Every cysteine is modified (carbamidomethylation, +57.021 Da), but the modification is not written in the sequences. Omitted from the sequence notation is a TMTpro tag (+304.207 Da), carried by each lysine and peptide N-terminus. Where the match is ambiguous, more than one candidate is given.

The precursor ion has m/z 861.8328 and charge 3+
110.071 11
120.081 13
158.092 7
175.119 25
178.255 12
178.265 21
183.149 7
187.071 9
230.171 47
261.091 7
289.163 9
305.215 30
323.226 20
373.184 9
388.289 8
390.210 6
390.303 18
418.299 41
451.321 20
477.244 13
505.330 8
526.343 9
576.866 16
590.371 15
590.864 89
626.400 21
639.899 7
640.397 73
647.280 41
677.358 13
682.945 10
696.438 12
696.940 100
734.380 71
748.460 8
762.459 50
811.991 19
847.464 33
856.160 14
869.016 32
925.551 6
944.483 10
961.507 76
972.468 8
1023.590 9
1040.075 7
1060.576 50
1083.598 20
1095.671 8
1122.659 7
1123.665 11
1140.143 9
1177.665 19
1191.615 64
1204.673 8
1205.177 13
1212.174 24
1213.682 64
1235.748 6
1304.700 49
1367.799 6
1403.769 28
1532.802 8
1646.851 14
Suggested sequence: LSKNEVLMVNIGSLSTGGR (secure, 99%)
Modified residues: only the fixed ones; Molecular formula: C99[13C]14H197N27[15N]4O34S; Mass error: +2.1 ppm; Share of listed intensity explained: 67%; Backbone bonds with an ion: 16 of 18; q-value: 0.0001
Fragment assignments:
110.071 11 unassigned
120.081 13 unassigned
158.092 7 y1-17
175.119 25 y1
178.255 12 unassigned
178.265 21 unassigned
183.149 7 unassigned
187.071 9 unassigned
230.171 47 unassigned
261.091 7 unassigned
289.163 9 y3
305.215 30 whole tag
323.226 20 unassigned
373.184 9 y4-17
388.289 8 unassigned
390.210 6 y4
390.303 18 a1
418.299 41 b1
451.321 20 unassigned
477.244 13 y5
505.330 8 b2
526.343 9 b4^2+
576.866 16 unassigned
590.371 15 unassigned
590.864 89 b5^2+
626.400 21 unassigned
639.899 7 unassigned
640.397 73 b6^2+
647.280 41 unassigned
677.358 13 y7
682.945 10 unassigned
696.438 12 unassigned
696.940 100 b7^2+
734.380 71 y8
748.460 8 unassigned
762.459 50 b8^2+
811.991 19 b9^2+
847.464 33 y9
856.160 14 parent-17^3+
869.016 32 b10^2+
925.551 6 b11^2+
944.483 10 y10-17
961.507 76 y10
972.468 8 unassigned
1023.590 9 unassigned
1040.075 7 y17^2+
1060.576 50 y11
1083.598 20 y18^2+
1095.671 8 unassigned
1122.659 7 unassigned
1123.665 11 unassigned
1140.143 9 unassigned
1177.665 19 unassigned
1191.615 64 y12
1204.673 8 unassigned
1205.177 13 unassigned
1212.174 24 unassigned
1213.682 64 unassigned
1235.748 6 unassigned
1304.700 49 y13
1367.799 6 unassigned
1403.769 28 y14
1532.802 8 y15
1646.851 14 y16

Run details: Sample source (organism): Mus musculus. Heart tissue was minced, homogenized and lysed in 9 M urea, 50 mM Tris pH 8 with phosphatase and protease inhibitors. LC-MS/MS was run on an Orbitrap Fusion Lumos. Peptides were generated by digestion with trypsin. Run on Orbitrap Fusion Lumos, fragmented with HCD.